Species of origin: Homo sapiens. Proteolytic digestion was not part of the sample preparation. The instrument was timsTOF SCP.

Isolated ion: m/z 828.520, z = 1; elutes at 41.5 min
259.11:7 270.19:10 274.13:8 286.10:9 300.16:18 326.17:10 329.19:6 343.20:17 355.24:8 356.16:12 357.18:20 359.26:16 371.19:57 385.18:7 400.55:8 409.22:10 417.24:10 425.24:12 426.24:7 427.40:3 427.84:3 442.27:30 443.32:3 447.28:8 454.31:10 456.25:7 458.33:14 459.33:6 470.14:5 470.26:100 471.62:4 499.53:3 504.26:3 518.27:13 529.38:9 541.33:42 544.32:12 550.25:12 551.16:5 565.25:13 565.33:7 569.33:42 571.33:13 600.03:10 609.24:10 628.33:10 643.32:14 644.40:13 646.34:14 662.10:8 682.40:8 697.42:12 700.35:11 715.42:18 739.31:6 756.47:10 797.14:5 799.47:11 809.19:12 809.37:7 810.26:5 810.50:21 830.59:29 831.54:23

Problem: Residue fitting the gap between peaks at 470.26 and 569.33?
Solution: The step is 99.07; valine (V) has residue mass 99.07 and matches it.

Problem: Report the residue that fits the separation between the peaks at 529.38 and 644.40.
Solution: Gap of 115.02 observed, consistent with residue mass 115.03 for aspartate (D).

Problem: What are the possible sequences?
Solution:
  LADAVVKI - 99%

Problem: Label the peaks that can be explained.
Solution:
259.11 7 none
270.19 10 none
274.13 8 none
286.10 9 none
300.16 18 b3
326.17 10 none
329.19 6 none
343.20 17 a4
355.24 8 none
356.16 12 none
357.18 20 int(ADAV)
359.26 16 y3
371.19 57 b4
385.18 7 none
400.55 8 none
409.22 10 none
417.24 10 none
425.24 12 none
426.24 7 none
427.40 3 none
427.84 3 none
442.27 30 a5
443.32 3 none
447.28 8 none
454.31 10 none
456.25 7 none
458.33 14 y4
459.33 6 y4 iso1
470.14 5 none
470.26 100 b5
471.62 4 none
499.53 3 none
504.26 3 none
518.27 13 none
529.38 9 y5
541.33 42 a6
544.32 12 none
550.25 12 none
551.16 5 none
565.25 13 none
565.33 7 none
569.33 42 b6
571.33 13 none
600.03 10 none
609.24 10 none
628.33 10 none
643.32 14 none
644.40 13 y6
646.34 14 none
662.10 8 none
682.40 8 none
697.42 12 b7
700.35 11 none
715.42 18 y7
739.31 6 none
756.47 10 none
797.14 5 none
799.47 11 none
809.19 12 none
809.37 7 none
810.26 5 none
810.50 21 precursor-H2O
830.59 29 none
831.54 23 none

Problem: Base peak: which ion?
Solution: The signal at m/z 470.26 is annotated b5: the first 5 residues (LADAV), charge 1+.